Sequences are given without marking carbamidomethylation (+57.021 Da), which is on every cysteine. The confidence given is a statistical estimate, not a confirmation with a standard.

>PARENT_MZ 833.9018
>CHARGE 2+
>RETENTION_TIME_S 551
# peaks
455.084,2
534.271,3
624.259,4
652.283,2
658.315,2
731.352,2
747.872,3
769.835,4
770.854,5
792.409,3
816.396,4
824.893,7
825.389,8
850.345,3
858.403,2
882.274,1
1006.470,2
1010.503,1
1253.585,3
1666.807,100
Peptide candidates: {"ATDKNQAEFETERK": 0.60, "anything else": 0.40}
Neutral mass: 1665.789 Da
Explained peaks:
m/z 747.87: y12 2+
m/z 658.32: b6
m/z 858.40: b8
m/z 824.89: p-H2O 2+
m/z 825.39: p-NH3 2+
m/z 1666.81: p

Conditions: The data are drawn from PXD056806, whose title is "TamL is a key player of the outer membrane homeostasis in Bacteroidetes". Derived from Flavobacterium johnsoniae. Sample details: medium: CYE medium. Protease for the digest: trypsin. Instrument of acquisition: timsTOF Pro.